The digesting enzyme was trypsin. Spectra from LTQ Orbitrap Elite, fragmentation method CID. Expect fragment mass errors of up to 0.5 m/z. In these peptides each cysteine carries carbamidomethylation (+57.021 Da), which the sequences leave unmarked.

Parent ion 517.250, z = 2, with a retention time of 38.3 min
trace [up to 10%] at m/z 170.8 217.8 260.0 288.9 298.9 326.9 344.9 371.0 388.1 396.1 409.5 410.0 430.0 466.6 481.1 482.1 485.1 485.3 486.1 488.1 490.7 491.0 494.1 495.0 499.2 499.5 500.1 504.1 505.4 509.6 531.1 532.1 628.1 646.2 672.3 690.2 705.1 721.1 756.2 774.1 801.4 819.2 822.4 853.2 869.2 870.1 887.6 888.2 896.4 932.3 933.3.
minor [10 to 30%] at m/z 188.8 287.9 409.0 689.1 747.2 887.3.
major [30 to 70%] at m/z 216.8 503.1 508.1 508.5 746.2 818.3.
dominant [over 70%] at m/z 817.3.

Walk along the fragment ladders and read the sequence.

Precursor (2+) at m/z 517.250: neutral mass 1032.485 Da.

The y ladder begins at 19.018 (water plus a proton) and is read from the C-terminus:
y(n) 388.1: +369.1 = an open gap
y(n) 503.1: +115.0 = D
y(n) 689.1: +186.0 = W
y(n) 746.2: +57.1 = G
y(n) 817.3: +71.1 = A
y(n) 932.3: +115.0 = D
Last y -> MH+ (whole peptide): 101.2 = T

Beginning at a proton (1.007), read the b ions from the N-terminus:
b2 216.8: +215.8 = perhaps D + T, or E + S (order unknown)
b3 287.9: +71.1 = A
b4 344.9: +57.0 = G
b5 531.1: +186.2 = W
b6 646.2: +115.1 = D
b7 774.1: +127.9 = K/Q
b8 887.3: +113.2 = L/I
Last b ion to whole peptide (MH+, less water): 128.2 = K/Q

Peptide: TDAGWDQLK | calculated mass: 1032.488 Da. The masses do not tell L from I or K from Q, so that choice is not read from the ladders.

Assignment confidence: 0.99
Peak annotations: {"388.1": "y(3)", "503.1": "y(4)", "689.1": "y(5)", "746.2": "y(6)", "817.3": "y(7)", "409.0": "y(7)++", "932.3": "y(8)", "466.6": "y(8)++", "216.8": "b(2)", "287.9": "b(3)", "344.9": "b(4)", "531.1": "b(5)", "646.2": "b(6)", "774.1": "b(7)", "887.3": "b(8)", "485.1": "y(4)-H2O", "486.1": "y(4)-NH3", "326.9": "b(4)-H2O", "628.1": "b(6)-H2O", "756.2": "b(7)-H2O", "869.2": "b(8)-H2O", "508.1": "p-H2O++", "504.1": "y(4) isotope", "532.1": "b(5) isotope", "690.2": "y(5) isotope", "747.2": "y(6) isotope", "818.3": "y(7) isotope", "933.3": "y(8) isotope"}